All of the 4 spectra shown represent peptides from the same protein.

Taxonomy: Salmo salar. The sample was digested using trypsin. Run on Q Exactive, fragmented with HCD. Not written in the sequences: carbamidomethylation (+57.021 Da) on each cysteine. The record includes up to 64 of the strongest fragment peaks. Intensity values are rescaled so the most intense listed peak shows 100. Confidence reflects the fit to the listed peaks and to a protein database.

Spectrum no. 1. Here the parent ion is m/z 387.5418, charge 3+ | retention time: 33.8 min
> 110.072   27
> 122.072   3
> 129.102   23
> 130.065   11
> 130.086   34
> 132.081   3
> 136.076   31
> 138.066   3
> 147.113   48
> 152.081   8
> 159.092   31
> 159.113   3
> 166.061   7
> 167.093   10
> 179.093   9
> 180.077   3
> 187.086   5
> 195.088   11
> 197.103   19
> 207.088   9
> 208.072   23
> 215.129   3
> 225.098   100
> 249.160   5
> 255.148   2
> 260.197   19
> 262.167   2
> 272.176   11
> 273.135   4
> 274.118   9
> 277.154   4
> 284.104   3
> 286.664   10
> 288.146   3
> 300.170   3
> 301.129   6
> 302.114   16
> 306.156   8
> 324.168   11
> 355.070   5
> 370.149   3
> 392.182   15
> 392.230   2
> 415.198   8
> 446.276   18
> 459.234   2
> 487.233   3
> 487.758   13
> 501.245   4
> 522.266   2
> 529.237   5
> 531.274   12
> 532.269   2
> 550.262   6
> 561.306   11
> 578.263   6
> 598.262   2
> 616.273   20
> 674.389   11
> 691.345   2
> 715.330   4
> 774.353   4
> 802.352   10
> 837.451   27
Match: VSHYLDWIK - 99%
Peak labels: 110.072 immonium H | 129.102 y1-18 | 130.086 y1-17 | 136.076 immonium Y | 147.113 y1 | 159.092 immonium W | 159.113 a2 | 197.103 SH-28 internal | 207.088 SH-18 internal | 215.129 y3-17^2+ | 225.098 SH internal | 249.160 YL-28 internal | 260.197 y2 | 272.176 WI-28 internal | 273.135 HY-28 internal | 274.118 DW-28 internal | 277.154 YL internal | 300.170 WI internal | 301.129 HY internal | 302.114 DW internal | 306.156 b3-18 | 324.168 b3 | 392.182 YLD internal | 415.198 LDW internal | 446.276 y3 | 459.234 a4 | 487.233 b4 | 487.758 y7^2+ | 501.245 SHYL internal | 522.266 y8-18^2+ | 529.237 HYLD internal | 531.274 y8^2+ | 561.306 y4 | 578.263 YLDW internal | 674.389 y5 | 837.451 y6

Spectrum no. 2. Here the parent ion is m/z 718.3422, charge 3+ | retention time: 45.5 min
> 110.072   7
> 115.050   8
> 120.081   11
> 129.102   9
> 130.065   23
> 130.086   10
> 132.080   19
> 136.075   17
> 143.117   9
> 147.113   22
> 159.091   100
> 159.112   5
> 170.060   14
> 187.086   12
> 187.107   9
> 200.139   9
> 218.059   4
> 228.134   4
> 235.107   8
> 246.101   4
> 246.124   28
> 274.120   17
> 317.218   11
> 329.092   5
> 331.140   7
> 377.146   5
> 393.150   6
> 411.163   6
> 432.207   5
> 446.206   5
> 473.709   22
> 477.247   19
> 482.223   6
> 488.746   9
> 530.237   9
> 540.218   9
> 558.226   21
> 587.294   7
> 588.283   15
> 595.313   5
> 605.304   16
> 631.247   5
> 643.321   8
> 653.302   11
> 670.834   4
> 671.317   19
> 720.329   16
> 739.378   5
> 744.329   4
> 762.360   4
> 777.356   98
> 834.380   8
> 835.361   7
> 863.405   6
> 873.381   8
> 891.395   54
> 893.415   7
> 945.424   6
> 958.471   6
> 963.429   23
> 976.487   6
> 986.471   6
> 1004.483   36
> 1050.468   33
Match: EGSHFIYGIVSWGDQCGLK - 99%
Peak labels: 110.072 immonium H | 120.081 immonium F | 129.102 y1-18 | 130.086 y1-17 | 136.075 immonium Y | 147.113 y1 | 159.091 immonium W | 159.112 y3^2+ | 187.107 VS internal | 218.059 CG internal | 246.124 SW-28 internal | 274.120 SW internal | 317.218 y3 | 331.140 SWG internal | 393.150 b4-18 | 411.163 b4 | 446.206 b8^2+ | 473.709 y8-17^2+ | 477.247 y4 | 482.223 y8^2+ | 530.237 a5 | 540.218 b5-18 | 558.226 b5 | 588.283 y5-17 | 605.304 y5 | 643.321 a6 | 653.302 b6-18 | 671.317 b6 | 720.329 y6 | 777.356 y7 | 834.380 b7 | 863.405 y15-17^2+ | 873.381 b8-18 | 891.395 b8 | 945.424 y8-18 | 963.429 y8 | 976.487 a9 | 986.471 b9-18 | 1004.483 b9 | 1050.468 y9

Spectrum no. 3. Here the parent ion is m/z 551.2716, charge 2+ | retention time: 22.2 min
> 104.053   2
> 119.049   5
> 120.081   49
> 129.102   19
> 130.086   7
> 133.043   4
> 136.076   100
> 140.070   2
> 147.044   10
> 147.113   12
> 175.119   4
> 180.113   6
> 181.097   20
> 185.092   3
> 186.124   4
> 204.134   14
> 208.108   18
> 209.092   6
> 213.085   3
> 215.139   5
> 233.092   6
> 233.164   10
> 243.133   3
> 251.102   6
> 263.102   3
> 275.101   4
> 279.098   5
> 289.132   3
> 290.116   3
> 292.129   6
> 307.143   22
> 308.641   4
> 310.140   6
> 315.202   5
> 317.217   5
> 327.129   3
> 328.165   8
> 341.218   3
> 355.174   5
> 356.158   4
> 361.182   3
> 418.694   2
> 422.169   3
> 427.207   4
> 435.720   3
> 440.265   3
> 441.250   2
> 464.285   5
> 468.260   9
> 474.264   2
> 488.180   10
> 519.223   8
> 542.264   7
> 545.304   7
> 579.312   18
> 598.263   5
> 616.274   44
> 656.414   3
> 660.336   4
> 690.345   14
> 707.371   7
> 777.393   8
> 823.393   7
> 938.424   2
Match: QPFLPPDCK - 99%
Peak labels: 120.081 immonium F | 129.102 y1-18 | 130.086 y1-17 | 133.043 immonium C(cam) | 147.113 y1 | 208.108 b2-18 | 209.092 b2-17 | 289.132 y2-18 | 290.116 y2-17 | 307.143 y2 | 308.641 y5^2+ | 310.140 PPD internal | 355.174 b3-18 | 356.158 b3-17 | 422.169 y3 | 468.260 b4-18 | 519.223 y4 | 542.264 precursor-18^2+ | 598.263 y5-18 | 616.274 y5 | 777.393 b7-18
Probably co-isolated: YDYDALGER, 2+, precursor 551.25. Ions: 175.119 y1 | 279.098 b2 | 361.182 y3 | 474.264 y4 | 545.304 y5 | 823.393 y7 | 938.424 y8

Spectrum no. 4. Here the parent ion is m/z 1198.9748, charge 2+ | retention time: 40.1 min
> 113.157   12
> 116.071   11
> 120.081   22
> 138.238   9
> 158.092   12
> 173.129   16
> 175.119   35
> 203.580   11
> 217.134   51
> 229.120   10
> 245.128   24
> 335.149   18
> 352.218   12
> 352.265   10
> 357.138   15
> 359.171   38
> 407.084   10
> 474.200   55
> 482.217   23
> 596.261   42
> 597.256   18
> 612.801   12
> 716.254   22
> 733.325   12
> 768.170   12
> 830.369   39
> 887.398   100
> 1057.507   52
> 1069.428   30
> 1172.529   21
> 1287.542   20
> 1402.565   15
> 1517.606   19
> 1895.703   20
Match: GSDPFNDFDDDDGLGPHNFCR - 99%
Peak labels: 120.081 immonium F | 158.092 y1-17 | 175.119 y1 | 217.134 PF-28 internal | 245.128 PF internal | 335.149 y2 | 357.138 b4 | 359.171 PFN internal | 474.200 DPFN internal | 482.217 y3 | 596.261 y4 | 716.254 b7-17 | 733.325 y5 | 830.369 y6 | 887.398 y7 | 1057.507 y9 | 1069.428 y18^2+ | 1172.529 y10 | 1287.542 y11 | 1402.565 y12 | 1517.606 y13

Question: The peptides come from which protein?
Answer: trypsin (habp2, A0A1S3N3C0).

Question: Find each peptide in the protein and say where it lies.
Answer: QPFLPPDCK (147-155), GSDPFNDFDDDDGLGPHNFCR (233-253), EGSHFIYGIVSWGDQCGLK (582-600), VSHYLDWIK (609-617).

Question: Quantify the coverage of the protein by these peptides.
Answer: 9%, that is 58 of 623 residues.